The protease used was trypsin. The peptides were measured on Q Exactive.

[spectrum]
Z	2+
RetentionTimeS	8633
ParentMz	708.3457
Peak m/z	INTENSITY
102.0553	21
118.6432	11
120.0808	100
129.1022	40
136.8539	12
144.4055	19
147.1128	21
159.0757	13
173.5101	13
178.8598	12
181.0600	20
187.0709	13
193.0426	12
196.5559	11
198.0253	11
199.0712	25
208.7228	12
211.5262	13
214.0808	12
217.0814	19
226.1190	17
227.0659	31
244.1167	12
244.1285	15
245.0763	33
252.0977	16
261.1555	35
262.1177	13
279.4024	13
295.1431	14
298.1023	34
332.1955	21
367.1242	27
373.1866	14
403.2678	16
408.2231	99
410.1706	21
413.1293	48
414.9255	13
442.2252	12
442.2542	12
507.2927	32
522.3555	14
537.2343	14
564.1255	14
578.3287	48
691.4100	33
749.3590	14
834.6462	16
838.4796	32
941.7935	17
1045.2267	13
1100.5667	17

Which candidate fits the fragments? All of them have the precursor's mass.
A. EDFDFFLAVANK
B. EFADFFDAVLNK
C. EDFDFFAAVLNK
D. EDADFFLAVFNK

(D)
b and y ions with a match: 4 for A, 2 for B, 3 for C and 9 for D.

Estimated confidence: firm
Peak annotations: a1+ = 102.0553; imm(F) = 120.0808; y1-H2O+ = 129.1022; y1+ = 147.1128; DA-CO internal = 159.0757; DA internal = 187.0709; a2+ = 217.0814; b2-H2O+ = 227.0659; y2-NH3+ = 244.1285; b2+ = 245.0763; y2+ = 261.1555; FN internal = 262.1177; FF internal = 295.1431; b3-H2O+ = 298.1023; FLA internal = 332.1955; y3+ = 408.2231; DFF internal = 410.1706; b4-H2O+ = 413.1293; y4+ = 507.2927; y5+ = 578.3287; y6+ = 691.4100; y7+ = 838.4796; y9+ = 1100.5667